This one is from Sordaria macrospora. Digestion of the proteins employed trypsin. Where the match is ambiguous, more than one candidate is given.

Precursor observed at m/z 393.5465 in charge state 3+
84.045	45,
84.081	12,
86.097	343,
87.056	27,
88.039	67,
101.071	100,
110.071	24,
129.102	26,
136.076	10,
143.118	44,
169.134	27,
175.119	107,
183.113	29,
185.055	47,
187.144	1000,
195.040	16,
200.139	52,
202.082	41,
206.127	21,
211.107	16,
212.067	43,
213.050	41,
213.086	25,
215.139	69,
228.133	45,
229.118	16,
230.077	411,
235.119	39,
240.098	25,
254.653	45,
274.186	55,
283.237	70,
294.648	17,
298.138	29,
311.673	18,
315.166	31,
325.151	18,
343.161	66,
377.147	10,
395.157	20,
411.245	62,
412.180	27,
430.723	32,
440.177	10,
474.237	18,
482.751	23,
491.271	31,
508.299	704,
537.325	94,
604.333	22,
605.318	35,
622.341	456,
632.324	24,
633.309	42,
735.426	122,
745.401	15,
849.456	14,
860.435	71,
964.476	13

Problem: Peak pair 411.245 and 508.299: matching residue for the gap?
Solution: The spacing of 97.054 matches proline (P), whose residue mass is 97.053.

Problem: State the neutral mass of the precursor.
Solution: It comes to 1177.618 Da, via (m/z − 1.00728) × 3.

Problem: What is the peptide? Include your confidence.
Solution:
- TIDNINPHVR: 99%

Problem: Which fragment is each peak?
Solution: 86.097 -> immonium L/I, 87.056 -> immonium N, 88.039 -> immonium D, 110.071 -> immonium H, 175.119 -> y1+, 187.144 -> a2+, 200.139 -> int(NI-CO), 202.082 -> int(DN-CO), 206.127 -> y3++, 215.139 -> b2+, 228.133 -> int(NI), 229.118 -> int(ID), 230.077 -> int(DN), 235.119 -> int(PH), 254.653 -> y4++, 274.186 -> y2+, 311.673 -> y5++, 343.161 -> int(IDN), 411.245 -> y3+, 474.237 -> y8-NH3++, 482.751 -> y8++, 491.271 -> y4-NH3+, 508.299 -> y4+, 605.318 -> y5-NH3+, 622.341 -> y5+, 735.426 -> y6+

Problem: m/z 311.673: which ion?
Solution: Identity of m/z 311.673: y5++ - the last 5 residues (NPHVR), charge 2+.

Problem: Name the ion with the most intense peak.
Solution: Identity of m/z 187.144: a2+ - the first 2 residues (TI), charge 1+, minus CO.